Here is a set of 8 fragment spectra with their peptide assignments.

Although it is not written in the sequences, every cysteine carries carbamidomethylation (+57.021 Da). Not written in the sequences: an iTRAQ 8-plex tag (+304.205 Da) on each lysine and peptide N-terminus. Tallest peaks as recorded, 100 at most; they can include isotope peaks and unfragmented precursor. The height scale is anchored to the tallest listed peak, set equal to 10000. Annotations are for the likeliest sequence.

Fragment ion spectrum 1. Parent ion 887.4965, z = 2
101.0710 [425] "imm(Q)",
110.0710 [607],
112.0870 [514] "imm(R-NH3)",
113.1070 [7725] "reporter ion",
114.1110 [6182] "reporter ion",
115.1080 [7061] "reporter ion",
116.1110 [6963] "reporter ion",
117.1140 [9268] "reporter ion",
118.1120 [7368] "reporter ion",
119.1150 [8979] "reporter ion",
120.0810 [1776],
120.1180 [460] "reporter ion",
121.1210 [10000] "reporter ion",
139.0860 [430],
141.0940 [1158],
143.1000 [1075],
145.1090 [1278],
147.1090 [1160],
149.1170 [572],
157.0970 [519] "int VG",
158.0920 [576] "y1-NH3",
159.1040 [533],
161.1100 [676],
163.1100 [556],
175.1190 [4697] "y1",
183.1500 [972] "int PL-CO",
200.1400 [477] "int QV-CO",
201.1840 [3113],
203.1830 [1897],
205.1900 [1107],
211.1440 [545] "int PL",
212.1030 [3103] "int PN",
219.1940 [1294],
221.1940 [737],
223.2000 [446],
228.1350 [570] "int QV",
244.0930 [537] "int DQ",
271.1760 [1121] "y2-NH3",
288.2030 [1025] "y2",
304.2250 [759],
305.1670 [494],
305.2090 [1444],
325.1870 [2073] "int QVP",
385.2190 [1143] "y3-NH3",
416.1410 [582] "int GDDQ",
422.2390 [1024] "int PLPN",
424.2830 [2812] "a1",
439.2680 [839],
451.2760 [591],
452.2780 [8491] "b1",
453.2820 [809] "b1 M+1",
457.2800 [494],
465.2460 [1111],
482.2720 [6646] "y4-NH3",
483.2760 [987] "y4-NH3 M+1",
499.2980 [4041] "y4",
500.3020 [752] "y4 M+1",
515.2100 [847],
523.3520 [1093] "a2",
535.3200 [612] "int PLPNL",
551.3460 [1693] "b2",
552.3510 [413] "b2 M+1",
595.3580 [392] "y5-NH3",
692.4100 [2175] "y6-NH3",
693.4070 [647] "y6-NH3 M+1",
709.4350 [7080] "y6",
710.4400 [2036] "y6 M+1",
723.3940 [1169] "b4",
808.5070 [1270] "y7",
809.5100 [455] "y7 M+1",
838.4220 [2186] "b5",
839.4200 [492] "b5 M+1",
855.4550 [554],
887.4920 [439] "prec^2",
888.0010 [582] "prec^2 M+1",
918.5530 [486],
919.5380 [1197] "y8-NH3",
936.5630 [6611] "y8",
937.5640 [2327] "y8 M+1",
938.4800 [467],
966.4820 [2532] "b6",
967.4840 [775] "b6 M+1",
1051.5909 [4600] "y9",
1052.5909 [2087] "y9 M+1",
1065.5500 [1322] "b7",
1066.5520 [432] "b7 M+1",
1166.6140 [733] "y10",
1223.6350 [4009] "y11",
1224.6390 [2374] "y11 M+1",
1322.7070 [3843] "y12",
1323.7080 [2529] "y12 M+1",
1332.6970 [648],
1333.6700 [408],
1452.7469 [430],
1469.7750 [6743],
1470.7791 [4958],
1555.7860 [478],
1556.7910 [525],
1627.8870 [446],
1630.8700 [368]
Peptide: FVGDDQVPLPNLR (almost certain, 99%)
Modifications: only the fixed ones
Elemental formula: C73[13C]7H128N21[15N]O23
Precursor error: +3.2 ppm
Organism: Phaeodactylum tricornutum

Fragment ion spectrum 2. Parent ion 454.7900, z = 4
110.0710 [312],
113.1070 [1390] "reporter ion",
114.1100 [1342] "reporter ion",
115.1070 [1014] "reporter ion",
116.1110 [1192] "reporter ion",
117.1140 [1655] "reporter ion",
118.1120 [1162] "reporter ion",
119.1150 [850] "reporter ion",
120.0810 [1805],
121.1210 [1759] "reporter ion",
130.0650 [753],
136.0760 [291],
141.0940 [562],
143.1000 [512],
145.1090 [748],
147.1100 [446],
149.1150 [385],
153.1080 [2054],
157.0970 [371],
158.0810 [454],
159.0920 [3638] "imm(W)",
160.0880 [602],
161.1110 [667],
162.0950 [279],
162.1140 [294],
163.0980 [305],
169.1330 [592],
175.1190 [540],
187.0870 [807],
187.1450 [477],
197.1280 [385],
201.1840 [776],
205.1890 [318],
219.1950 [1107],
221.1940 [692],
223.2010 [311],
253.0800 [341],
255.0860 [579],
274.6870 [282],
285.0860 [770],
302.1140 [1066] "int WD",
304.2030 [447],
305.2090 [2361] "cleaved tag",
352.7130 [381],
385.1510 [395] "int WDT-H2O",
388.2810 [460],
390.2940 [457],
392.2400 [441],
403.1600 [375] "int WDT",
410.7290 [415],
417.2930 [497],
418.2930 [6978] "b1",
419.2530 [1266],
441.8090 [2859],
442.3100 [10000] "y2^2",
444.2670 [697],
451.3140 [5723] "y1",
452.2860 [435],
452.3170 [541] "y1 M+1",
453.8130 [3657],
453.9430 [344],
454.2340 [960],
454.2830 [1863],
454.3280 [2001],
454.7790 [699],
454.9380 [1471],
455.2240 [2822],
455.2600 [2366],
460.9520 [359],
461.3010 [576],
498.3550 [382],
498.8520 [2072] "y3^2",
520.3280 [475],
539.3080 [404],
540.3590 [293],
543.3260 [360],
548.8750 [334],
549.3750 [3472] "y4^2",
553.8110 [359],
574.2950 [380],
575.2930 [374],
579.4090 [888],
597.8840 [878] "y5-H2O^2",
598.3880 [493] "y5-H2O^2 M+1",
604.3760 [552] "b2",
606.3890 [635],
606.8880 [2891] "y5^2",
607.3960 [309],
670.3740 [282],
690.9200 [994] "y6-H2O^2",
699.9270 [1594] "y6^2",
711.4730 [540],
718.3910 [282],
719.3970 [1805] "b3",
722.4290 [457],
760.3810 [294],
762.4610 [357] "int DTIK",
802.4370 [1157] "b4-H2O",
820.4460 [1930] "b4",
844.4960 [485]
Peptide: IWDTIKK (almost certain, 99%)
Modifications: only the fixed ones
Elemental formula: C64[13C]21H142N19[15N]3O20
Precursor error: -4.3 ppm
Organism: Phaeodactylum tricornutum

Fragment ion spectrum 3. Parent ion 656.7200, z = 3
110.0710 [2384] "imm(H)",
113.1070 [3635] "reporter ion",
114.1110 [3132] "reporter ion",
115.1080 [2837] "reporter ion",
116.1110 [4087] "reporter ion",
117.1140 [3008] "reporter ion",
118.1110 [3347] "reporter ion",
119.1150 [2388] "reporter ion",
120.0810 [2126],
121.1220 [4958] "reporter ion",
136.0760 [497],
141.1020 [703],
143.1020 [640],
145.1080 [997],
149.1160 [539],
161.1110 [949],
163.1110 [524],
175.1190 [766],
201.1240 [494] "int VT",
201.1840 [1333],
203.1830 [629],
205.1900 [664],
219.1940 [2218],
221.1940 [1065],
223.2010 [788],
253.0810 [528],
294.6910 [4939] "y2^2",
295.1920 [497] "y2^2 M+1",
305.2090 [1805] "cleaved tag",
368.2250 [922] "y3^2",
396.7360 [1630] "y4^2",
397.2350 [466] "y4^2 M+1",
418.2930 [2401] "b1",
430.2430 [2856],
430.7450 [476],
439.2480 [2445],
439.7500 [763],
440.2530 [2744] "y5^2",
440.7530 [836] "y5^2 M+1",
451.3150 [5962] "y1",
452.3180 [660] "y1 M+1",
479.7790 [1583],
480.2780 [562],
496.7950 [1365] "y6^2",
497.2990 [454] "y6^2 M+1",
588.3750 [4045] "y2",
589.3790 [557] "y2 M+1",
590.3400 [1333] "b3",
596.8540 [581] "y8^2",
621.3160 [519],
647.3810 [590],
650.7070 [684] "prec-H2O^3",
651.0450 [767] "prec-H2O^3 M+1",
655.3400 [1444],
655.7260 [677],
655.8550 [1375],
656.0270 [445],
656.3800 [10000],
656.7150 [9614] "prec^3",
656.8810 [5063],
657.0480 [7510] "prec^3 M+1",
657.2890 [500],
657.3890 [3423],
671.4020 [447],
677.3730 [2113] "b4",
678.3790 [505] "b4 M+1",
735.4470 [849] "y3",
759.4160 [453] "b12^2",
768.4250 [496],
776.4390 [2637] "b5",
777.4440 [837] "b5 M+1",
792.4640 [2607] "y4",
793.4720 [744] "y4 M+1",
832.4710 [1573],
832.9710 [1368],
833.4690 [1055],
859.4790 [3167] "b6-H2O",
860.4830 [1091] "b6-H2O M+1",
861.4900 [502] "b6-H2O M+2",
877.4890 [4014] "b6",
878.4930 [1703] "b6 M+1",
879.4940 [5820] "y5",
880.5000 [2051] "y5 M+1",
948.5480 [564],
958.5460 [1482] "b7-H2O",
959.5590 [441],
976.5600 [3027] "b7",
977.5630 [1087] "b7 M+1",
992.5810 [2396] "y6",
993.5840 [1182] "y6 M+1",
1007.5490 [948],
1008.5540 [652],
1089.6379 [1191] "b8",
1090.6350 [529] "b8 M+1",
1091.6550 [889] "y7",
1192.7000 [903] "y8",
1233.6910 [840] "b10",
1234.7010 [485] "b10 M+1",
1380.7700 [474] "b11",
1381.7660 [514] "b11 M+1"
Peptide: IGDSVTVISGFHK (almost certain, 99%)
Modifications: only the fixed ones
Elemental formula: C75[13C]14H146N22[15N]2O25
Precursor error: +4.1 ppm
Organism: Phaeodactylum tricornutum

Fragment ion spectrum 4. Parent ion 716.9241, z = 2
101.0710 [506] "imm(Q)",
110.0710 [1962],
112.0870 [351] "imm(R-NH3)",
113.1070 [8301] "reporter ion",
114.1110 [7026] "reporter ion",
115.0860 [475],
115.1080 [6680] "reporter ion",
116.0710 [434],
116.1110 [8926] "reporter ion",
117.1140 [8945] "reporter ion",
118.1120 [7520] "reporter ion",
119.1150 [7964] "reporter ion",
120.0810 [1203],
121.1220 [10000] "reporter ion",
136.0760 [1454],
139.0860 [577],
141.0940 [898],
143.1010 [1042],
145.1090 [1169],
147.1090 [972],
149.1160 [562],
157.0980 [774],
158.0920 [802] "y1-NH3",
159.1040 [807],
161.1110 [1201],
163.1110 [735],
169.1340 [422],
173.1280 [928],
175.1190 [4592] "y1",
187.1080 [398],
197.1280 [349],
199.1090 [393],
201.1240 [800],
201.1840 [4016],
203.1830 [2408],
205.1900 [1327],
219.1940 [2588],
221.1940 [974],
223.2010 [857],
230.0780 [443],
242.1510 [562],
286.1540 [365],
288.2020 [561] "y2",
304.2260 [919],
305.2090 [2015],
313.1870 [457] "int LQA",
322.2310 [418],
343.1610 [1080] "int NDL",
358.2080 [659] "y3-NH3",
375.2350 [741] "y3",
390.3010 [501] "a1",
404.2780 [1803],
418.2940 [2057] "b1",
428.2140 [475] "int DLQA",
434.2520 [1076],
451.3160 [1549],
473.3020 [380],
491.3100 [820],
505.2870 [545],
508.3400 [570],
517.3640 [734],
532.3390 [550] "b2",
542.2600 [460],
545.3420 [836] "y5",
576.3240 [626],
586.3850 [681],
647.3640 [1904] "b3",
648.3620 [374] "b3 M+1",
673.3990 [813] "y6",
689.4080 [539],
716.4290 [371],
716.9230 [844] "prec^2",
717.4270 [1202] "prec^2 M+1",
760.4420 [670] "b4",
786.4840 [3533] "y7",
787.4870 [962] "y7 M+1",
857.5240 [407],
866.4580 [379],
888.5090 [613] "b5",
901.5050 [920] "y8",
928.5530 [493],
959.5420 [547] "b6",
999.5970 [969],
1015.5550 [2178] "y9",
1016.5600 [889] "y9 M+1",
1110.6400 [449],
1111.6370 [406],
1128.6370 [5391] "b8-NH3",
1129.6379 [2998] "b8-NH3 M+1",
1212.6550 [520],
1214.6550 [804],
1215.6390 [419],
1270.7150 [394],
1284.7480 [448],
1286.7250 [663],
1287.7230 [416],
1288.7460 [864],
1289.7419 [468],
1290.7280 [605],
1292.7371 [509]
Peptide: LNDLQAVSIR (almost certain, 99%)
Modifications: only the fixed ones
Elemental formula: C55[13C]7H109N18[15N]O19
Precursor error: -1.1 ppm
Organism: Phaeodactylum tricornutum

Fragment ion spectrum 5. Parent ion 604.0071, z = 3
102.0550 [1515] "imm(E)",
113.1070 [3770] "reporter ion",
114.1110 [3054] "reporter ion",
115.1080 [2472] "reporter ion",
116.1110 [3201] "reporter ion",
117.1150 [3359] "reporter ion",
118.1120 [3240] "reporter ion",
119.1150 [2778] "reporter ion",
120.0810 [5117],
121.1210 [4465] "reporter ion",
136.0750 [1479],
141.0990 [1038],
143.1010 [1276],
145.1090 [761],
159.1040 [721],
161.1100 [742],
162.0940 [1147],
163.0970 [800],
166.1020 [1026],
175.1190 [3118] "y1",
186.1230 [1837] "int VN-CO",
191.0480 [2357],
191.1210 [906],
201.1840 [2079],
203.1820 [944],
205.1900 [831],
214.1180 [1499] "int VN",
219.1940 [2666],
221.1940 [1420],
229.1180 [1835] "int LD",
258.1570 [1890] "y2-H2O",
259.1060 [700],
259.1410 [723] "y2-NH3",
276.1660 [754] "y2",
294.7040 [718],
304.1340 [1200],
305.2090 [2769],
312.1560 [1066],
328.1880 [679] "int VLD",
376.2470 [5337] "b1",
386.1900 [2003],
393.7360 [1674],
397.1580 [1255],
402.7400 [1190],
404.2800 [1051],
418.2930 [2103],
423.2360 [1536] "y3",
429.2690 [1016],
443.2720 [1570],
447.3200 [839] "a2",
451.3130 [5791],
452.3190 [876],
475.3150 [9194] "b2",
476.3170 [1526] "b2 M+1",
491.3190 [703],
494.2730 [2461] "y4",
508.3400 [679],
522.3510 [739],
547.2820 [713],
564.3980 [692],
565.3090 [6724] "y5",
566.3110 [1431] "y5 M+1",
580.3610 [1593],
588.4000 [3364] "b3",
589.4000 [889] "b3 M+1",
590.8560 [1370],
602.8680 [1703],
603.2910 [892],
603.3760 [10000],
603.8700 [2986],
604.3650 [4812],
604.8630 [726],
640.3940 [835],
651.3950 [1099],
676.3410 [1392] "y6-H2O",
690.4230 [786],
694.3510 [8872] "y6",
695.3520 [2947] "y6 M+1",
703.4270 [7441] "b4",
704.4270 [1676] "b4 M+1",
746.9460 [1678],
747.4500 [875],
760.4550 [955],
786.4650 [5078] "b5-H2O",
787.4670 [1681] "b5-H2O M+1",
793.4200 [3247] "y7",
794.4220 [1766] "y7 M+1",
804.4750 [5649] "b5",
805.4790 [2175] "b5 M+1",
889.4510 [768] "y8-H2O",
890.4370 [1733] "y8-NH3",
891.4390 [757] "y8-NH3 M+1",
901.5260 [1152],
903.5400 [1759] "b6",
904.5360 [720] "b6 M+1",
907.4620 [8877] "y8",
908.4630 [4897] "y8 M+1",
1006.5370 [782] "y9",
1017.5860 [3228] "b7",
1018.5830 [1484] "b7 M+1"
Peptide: AVLDTVNVEAAFTR (almost certain, 99%)
Modifications: only the fixed ones
Elemental formula: C73[13C]7H132N21[15N]O25
Precursor error: +3.1 ppm
Organism: Phaeodactylum tricornutum

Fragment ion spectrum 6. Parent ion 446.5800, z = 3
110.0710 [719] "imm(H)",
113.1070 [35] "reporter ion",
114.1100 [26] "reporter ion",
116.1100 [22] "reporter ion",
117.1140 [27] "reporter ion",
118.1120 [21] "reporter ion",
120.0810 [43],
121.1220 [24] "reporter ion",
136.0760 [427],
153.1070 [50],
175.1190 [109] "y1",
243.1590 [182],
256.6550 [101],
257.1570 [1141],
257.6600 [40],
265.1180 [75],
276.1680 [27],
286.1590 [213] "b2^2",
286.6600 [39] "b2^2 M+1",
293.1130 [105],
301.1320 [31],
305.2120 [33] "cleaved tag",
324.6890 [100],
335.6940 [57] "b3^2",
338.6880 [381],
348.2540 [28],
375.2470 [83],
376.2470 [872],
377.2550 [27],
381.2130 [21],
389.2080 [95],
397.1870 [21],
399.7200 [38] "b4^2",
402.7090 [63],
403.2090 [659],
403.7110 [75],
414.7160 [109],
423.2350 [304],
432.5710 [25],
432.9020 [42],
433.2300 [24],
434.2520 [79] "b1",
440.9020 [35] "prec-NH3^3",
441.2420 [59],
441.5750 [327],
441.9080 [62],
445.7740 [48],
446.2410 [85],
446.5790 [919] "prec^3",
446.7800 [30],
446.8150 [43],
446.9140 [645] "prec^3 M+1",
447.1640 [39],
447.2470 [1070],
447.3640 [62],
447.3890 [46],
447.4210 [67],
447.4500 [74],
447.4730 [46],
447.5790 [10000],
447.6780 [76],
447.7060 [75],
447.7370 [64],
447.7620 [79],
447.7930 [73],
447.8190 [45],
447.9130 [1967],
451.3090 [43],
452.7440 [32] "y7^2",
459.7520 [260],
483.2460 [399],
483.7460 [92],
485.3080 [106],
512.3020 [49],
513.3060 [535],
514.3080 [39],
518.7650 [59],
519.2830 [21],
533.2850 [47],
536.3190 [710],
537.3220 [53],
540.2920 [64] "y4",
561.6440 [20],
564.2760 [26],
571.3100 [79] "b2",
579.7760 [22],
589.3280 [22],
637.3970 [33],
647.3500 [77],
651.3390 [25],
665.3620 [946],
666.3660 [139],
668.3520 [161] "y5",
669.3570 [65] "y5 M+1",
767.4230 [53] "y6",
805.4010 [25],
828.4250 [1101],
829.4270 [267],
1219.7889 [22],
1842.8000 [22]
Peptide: EHVQFFAR (highly likely, 90%)
Modifications: only the fixed ones
Elemental formula: C55[13C]7H92N17[15N]O15
Precursor error: -1.0 ppm
Organism: Phaeodactylum tricornutum

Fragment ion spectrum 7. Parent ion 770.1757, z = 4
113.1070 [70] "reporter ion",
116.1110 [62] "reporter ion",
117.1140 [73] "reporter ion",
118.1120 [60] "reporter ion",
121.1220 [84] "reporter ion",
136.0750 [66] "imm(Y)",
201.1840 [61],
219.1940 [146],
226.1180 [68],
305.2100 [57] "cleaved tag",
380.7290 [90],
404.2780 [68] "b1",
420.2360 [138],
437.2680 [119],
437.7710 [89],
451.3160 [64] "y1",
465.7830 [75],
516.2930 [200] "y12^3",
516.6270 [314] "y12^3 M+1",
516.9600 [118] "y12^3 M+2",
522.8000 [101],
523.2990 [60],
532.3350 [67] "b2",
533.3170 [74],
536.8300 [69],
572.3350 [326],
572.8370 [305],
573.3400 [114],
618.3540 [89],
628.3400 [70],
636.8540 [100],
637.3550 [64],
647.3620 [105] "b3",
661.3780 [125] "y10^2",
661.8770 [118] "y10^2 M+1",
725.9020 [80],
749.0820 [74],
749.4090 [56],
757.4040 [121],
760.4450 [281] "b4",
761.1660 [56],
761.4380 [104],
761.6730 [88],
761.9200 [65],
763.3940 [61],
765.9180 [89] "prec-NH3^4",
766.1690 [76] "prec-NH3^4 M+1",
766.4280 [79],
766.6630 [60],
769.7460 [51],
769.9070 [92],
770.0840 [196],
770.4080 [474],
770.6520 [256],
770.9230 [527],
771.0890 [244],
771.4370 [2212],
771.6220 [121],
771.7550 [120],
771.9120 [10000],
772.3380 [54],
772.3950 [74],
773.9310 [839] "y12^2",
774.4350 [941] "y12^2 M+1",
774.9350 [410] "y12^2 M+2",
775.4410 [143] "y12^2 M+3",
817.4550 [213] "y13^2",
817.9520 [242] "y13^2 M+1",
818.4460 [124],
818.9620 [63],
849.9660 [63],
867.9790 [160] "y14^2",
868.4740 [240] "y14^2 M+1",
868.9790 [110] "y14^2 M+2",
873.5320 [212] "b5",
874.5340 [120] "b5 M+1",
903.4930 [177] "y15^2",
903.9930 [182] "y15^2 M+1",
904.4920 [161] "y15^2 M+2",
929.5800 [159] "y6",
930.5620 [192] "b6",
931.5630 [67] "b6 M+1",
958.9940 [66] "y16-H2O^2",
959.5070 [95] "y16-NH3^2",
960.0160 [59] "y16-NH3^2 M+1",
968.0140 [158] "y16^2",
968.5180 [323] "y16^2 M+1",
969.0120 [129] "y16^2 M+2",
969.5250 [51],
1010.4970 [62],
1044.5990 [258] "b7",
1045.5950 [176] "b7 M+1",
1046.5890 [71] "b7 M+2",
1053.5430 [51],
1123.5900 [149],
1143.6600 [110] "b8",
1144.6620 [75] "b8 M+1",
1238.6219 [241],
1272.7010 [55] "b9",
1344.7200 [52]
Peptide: VQDLLGNVEATSPQSYAAPGARPK (almost certain, 99%)
Modifications: only the fixed ones
Elemental formula: C121[13C]14H221N37[15N]2O42
Precursor error: -1.0 ppm
Organism: Phaeodactylum tricornutum

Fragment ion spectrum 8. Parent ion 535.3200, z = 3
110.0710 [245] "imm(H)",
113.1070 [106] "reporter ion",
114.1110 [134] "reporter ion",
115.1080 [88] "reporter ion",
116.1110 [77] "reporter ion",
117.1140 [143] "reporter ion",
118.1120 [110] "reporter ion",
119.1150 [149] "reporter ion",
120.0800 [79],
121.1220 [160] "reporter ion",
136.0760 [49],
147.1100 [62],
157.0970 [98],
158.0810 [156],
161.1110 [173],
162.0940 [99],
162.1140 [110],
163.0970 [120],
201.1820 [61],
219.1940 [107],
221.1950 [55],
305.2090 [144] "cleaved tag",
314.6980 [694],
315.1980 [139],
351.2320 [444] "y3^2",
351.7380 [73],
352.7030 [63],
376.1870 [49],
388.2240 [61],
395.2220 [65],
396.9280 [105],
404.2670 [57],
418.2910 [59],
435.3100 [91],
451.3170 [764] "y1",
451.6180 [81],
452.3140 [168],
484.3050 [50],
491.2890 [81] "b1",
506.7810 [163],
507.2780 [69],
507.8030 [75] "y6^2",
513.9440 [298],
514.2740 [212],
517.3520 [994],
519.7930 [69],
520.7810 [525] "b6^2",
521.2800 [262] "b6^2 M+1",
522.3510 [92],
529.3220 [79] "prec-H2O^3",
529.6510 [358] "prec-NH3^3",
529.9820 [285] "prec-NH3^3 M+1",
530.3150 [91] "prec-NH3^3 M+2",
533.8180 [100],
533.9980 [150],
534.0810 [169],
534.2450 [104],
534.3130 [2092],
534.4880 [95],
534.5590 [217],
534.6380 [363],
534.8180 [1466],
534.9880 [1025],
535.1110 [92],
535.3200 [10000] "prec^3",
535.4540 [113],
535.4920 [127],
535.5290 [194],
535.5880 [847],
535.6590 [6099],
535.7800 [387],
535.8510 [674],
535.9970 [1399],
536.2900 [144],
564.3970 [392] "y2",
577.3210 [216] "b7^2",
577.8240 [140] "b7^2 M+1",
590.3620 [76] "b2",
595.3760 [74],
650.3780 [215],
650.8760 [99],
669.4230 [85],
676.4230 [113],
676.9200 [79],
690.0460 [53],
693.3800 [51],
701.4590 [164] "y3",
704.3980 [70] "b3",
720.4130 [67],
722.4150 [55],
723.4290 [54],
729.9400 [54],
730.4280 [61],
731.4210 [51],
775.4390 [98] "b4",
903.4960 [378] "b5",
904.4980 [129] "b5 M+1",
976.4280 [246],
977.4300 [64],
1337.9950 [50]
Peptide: WVNAQHLK (almost certain, 99%)
Modifications: only the fixed ones
Elemental formula: C60[13C]14H118N20[15N]2O17
Precursor error: -4.6 ppm
Organism: Phaeodactylum tricornutum

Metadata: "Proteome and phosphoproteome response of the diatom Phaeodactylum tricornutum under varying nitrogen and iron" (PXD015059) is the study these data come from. This sample is of Phaeodactylum tricornutum origin. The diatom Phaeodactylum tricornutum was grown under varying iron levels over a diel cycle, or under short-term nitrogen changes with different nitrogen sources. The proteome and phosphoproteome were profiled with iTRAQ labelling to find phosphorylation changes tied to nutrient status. Peptides were produced with trypsin as the protease. These spectra were measured on LTQ Orbitrap Velos.